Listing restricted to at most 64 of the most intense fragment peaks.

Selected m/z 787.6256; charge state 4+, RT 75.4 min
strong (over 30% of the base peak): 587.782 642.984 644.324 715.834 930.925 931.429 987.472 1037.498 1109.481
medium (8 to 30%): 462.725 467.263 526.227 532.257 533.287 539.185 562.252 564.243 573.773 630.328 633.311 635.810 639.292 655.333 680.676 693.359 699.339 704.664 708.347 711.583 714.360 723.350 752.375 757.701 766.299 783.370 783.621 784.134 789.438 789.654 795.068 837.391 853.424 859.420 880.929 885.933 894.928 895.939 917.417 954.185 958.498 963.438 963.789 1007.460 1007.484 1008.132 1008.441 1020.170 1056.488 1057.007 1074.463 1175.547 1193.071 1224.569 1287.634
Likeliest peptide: KMDEYVASLHLPAFDAHLTELSDEQC(cam)K (fairly confident)
Formula: C137H211N35O46S2 | Calculated monoisotopic mass: 3146.4689 Da | Backbone bonds with an ion: 11 of 26 | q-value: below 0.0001 | Observed mass: 3146.473 Da | Stretches of unproven order: K1-M2, D3-A7, S8-L9, P12-D15, H17-L18, E20-L21, S22-D23, E24-K27
Fragment ions: 564.24 [y4]; 766.30 [y6]; 1008.44 [y8]; 1109.48 [y9]; 715.83 [y12 2+]; 930.93 [y16 2+]; 987.47 [y17 2+]; 963.44 [y25 3+]; 837.39 [b7]; 1037.50 [b9]; 587.78 [b10 2+]; 1287.63 [b11]; 644.32 [b11 2+]; 859.42 [b15 2+]; 894.93 [b16 2+]; 635.81 [b11-NH3 2+]; 885.93 [b16-H2O 2+]; 783.37 [p-NH3 4+]; 539.19 [internal MDEY]; 639.29 [internal PAFDAH]; 783.62 [p-NH3 4+ isotope]; 931.43 [y16 2+ isotope]

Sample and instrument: Sampled organism(s): Adineta vaga. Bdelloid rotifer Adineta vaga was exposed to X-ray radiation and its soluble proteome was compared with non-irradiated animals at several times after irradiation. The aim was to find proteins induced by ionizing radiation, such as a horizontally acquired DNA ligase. The sample: material: whole animal soluble protein extract. The digestion used trypsin. Data were collected on timsTOF Pro.